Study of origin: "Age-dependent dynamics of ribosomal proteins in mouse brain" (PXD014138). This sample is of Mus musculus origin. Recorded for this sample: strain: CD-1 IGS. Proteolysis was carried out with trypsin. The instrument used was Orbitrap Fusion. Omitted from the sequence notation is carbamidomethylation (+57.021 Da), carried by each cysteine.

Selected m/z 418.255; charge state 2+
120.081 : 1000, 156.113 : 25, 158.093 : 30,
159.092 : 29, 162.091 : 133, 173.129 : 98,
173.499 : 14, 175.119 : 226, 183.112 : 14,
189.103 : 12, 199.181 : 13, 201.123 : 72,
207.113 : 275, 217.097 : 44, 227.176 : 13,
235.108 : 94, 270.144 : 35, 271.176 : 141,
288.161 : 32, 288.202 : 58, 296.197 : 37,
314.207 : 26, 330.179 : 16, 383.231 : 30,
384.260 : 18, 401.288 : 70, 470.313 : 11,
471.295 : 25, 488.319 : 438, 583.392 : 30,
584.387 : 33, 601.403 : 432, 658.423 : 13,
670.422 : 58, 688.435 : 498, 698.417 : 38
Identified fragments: 120.081 [Imm-F], 688.435 [y6], 488.319 [y4], 601.403 [y5], 207.113 [a2], 175.119 [y1], 271.176 [y2-NH3], 173.129 [internal SL-CO], 235.108 [b2], 201.123 [internal SL], 401.288 [y3], 288.202 [y2], 670.422 [y6-H2O], 217.097 [b2-H2O], 296.197 [internal LSI-H2O], 583.392 [y5-H2O], 158.093 [y1-NH3], 314.207 [internal LSI], 471.295 [y4-NH3], 384.260 [y3-NH3], 330.179 [b3-H2O], 183.112 [internal SL-H2O], 227.176 [internal IL], 199.181 [internal IL-CO], 470.313 [y4-H2O]
Rank 1: FSLSILR 0.99
Matched intensity: 90%
Cleavages seen: 6 of 6
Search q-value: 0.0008
Protein match: Cytochrome P450 2E1 (Cyp2e1, Q05421)
Location: 128-134
Species: Mus musculus
Order not shown by the fragments: none